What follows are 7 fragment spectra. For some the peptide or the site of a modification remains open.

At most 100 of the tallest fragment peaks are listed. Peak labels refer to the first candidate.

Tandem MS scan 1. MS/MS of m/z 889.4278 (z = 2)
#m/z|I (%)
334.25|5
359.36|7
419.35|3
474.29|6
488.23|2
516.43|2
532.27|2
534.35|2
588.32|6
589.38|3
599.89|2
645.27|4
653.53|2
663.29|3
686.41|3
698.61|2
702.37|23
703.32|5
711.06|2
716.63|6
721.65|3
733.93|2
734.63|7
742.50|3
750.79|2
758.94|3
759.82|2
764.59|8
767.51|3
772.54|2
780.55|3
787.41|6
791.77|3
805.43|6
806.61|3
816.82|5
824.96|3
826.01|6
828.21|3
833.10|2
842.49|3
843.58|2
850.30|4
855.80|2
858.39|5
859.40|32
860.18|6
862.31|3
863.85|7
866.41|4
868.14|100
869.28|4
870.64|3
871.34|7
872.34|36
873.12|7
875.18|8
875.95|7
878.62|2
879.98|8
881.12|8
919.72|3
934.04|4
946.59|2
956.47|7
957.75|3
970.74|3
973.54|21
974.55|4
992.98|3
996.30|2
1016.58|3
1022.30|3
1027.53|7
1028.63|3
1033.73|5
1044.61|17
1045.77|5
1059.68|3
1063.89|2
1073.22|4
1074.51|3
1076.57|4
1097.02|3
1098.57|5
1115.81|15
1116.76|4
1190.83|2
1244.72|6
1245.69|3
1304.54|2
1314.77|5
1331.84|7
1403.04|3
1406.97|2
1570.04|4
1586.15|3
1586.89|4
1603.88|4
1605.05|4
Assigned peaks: no assignments
Matches: none found
Measured neutral mass: 1776.841 Da

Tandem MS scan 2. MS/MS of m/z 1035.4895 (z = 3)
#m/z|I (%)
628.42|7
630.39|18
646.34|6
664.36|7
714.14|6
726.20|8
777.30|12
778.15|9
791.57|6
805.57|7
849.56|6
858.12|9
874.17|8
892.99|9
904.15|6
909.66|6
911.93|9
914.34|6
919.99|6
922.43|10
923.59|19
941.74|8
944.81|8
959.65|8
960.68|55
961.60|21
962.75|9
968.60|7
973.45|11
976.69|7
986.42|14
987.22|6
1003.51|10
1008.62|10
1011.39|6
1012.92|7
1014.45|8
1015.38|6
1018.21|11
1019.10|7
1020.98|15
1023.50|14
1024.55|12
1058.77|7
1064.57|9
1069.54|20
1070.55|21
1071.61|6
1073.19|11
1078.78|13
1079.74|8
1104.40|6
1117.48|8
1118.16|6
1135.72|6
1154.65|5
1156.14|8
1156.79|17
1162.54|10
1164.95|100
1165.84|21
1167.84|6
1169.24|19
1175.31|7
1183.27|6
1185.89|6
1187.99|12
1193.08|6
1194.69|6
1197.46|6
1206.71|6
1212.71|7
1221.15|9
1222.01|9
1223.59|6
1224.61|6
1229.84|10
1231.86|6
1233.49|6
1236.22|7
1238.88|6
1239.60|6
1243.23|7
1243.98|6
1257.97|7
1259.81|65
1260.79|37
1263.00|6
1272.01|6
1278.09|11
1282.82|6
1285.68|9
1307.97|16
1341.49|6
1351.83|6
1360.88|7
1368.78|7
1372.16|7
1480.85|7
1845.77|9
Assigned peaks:
- y9, 960.68
- y11, 1162.54
- y12, 1259.81
- y12(2+), 630.39
- y13, 1360.88
- y17(2+), 941.74
- y18(2+), 1023.50
- y21(2+), 1164.95
- y22(2+), 1221.15
- y23(2+), 1285.68
- b5, 664.36
- b6, 777.30
- b8, 1003.51
- b10, 1223.59
- b11, 1351.83
- b12(2+), 726.20
- b13(2+), 791.57
- b15, 1845.77
- b15(2+), 923.59
- b18(2+), 1073.19
- b5-18, 646.34
- y9+i, 961.60
- y12+i, 1260.79
Matches:
  MDC(cam)QEIPEGYKVMYTPMAPGNYLIGVK (99%)
Mass error: -1.9 ppm | Measured neutral mass: 3103.447 Da

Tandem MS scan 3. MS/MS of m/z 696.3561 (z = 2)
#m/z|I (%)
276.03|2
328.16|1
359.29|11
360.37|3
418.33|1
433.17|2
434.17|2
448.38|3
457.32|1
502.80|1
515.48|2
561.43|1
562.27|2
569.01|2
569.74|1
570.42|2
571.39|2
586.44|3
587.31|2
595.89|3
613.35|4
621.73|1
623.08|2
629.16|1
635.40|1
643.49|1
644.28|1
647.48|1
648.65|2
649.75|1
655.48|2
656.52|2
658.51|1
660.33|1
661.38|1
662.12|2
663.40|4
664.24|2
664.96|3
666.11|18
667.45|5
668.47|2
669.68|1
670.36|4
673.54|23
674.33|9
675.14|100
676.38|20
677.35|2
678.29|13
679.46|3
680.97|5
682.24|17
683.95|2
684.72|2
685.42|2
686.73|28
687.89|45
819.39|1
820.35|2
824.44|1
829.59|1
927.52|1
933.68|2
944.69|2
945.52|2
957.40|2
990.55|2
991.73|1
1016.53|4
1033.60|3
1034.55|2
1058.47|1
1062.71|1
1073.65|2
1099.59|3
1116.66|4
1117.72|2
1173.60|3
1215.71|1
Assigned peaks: no assignments
Matches: no peptide assigned
Measured neutral mass: 1390.698 Da

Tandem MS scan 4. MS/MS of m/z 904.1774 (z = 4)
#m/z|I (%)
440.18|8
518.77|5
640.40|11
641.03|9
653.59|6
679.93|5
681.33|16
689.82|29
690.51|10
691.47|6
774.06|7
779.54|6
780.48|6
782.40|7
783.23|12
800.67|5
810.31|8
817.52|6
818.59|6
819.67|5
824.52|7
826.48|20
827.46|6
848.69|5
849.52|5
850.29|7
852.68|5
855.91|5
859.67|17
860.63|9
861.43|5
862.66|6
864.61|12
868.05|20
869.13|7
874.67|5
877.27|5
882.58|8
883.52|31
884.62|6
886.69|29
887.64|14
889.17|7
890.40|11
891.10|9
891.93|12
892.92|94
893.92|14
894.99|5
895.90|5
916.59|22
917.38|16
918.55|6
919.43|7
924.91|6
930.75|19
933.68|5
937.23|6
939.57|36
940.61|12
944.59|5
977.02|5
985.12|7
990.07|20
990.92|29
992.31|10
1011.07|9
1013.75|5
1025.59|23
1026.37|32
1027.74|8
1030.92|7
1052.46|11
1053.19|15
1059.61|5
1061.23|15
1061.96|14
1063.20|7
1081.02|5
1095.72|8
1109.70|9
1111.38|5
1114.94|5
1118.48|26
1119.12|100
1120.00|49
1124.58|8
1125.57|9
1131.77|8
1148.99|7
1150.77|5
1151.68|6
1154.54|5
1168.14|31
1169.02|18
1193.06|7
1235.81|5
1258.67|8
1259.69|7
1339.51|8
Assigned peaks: no assignments
Matches: no reliable match
Measured neutral mass: 3612.680 Da

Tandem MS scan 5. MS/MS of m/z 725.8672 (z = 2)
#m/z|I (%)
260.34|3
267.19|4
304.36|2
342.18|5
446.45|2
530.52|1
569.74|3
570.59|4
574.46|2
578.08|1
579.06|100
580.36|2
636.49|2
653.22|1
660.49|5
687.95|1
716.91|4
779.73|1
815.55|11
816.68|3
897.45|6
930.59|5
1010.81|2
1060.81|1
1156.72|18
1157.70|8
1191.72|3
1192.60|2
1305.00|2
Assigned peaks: no assignments
Matches: no reliable match
Measured neutral mass: 1449.720 Da

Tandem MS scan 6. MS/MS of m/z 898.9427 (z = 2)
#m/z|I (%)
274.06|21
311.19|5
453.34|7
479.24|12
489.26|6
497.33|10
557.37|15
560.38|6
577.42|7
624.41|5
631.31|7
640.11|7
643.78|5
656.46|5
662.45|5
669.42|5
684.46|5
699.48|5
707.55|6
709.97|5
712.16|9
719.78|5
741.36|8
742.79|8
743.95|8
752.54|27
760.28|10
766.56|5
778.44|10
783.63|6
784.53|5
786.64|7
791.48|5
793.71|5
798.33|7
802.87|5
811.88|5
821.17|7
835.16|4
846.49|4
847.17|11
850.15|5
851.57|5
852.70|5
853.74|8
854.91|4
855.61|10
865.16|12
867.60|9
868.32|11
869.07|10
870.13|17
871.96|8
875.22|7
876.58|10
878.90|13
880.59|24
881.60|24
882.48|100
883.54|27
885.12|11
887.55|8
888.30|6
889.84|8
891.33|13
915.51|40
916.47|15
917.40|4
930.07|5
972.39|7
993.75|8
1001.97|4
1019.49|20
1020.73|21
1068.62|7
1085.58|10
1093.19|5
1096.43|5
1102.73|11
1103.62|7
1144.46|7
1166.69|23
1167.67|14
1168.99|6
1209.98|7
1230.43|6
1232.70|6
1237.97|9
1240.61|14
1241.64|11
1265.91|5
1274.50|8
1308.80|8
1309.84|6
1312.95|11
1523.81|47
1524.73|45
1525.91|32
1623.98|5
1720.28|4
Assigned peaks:
- y2, 274.06
- y5, 557.37
- y6, 656.46
- y8, 882.48
- y9, 1019.49
- y10, 1166.69
- y12, 1308.80
- y14(2+), 783.63
- b4, 489.26
- b5, 560.38
- b6, 631.31
- b7, 778.44
- b8, 915.51
- b11, 1240.61
- b14, 1523.81
- b7-18, 760.28
- a8, 887.55
- y8+i, 883.54
- b8+i, 916.47
- y10+i, 1167.67
- b11+i, 1241.64
- y12+i, 1309.84
- b14+i, 1524.73
Matches:
  AC(cam)KEAAFHPEVAPDVR (99%)
Mass error: +1.8 ppm | Measured neutral mass: 1795.871 Da

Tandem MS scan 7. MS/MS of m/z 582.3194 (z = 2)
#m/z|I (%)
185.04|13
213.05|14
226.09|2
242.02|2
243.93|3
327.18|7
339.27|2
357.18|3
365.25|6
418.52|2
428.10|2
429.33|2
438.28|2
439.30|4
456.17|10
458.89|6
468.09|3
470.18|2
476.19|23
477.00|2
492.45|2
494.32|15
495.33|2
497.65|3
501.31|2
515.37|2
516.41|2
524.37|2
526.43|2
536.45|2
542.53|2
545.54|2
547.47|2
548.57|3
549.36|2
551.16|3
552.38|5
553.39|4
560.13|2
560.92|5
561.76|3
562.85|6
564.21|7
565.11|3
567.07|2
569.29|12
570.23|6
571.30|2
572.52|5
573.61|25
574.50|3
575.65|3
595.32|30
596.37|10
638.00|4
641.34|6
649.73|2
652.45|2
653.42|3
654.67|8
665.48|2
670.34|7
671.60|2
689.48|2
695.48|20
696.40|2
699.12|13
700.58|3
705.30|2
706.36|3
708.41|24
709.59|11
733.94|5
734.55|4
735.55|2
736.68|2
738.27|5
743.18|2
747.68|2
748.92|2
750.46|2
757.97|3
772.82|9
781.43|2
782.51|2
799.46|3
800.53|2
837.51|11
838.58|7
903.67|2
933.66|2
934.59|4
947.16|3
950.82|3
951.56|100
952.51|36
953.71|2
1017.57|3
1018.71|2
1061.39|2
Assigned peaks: no assignments
Matches: no peptide assigned
Measured neutral mass: 1162.624 Da

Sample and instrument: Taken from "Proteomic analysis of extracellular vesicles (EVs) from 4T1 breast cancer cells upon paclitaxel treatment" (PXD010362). The sample was obtained from Mus musculus. The experiment used LTQ Orbitrap Elite as its mass spectrometer. Expect fragment mass errors of up to 0.5 m/z.